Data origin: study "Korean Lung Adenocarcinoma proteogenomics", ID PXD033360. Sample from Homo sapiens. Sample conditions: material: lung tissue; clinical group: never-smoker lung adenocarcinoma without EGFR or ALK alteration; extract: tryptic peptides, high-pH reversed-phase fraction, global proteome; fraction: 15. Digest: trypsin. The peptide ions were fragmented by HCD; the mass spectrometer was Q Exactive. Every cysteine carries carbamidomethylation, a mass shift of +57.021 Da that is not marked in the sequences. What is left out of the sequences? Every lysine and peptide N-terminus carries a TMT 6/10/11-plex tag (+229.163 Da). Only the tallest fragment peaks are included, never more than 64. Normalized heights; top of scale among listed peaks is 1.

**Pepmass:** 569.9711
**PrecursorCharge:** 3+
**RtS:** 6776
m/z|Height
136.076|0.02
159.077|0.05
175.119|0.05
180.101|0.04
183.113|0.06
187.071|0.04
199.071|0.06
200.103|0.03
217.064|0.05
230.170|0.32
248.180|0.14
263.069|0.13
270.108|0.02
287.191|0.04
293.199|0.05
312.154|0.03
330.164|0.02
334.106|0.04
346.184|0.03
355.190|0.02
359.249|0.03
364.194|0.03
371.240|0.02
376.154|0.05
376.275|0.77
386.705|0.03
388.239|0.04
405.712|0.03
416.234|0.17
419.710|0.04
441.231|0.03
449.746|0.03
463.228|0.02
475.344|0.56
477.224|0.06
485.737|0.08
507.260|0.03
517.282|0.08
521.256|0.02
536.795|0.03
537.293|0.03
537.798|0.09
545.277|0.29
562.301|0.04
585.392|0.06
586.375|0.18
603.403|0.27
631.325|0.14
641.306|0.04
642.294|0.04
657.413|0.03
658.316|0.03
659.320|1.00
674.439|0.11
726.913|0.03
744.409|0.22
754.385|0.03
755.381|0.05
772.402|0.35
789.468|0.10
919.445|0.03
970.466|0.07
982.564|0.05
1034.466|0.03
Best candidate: GEENLM[Oxidation]DAQVK - 0.99
Modified residues: oxidation on M6; Calculated monoisotopic mass: 1706.8915 Da; Precursor error: -0.0 ppm; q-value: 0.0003; Source protein: T-complex protein 1 subunit theta (CCT8, P50990); Taxon: Homo sapiens; Neutral mass: 1706.891 Da; Stretches of unproven order: none
Labelled peaks: {"159.077": "internal DA-CO", "187.071": "internal DA", "200.103": "internal AQ", "230.170": "cleaved tag", "263.069": "internal M[Oxidation]D", "287.191": "b1", "334.106": "internal M[Oxidation]DA", "359.249": "y1-NH3", "376.154": "internal LM[Oxidation]D", "376.275": "y1", "388.239": "a2", "416.234": "b2", "475.344": "y2", "517.282": "a3", "545.277": "b3", "585.392": "y3-H2O", "586.375": "y3-NH3", "603.403": "y3", "631.325": "a4", "641.306": "b4-H2O", "642.294": "b4-NH3", "657.413": "y4-NH3", "659.320": "b4", "674.439": "y4", "744.409": "a5", "755.381": "b5-NH3", "772.402": "b5", "789.468": "y5", "919.445": "b6", "970.466": "b7-CH4SO", "1034.466": "b7"}